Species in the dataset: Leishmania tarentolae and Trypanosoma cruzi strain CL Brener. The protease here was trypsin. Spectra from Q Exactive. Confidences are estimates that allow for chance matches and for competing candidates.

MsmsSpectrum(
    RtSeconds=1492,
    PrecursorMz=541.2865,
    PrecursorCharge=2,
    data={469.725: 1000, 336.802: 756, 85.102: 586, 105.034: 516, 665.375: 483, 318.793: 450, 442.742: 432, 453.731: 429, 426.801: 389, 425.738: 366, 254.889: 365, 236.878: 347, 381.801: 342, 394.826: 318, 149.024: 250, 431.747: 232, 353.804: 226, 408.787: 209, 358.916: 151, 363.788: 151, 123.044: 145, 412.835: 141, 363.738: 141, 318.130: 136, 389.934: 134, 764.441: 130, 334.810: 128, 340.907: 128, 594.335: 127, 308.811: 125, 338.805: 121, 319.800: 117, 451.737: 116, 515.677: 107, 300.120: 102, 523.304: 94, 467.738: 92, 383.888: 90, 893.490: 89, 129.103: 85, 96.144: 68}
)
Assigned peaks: 523.304 (y4+) | 594.335 (y5+) | 665.375 (y6+) | 764.441 (y7+) | 893.490 (y8+) | 318.130 (b3+) | 300.120 (b3-H2O+)
Sequence: TSEVAAGKYR (0.90)
Modifications: none
Elemental formula: C46H76N14O16
Mass error: +1.9 ppm
Share of listed intensity explained: 11%
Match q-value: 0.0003
Measured neutral mass: 1080.558 Da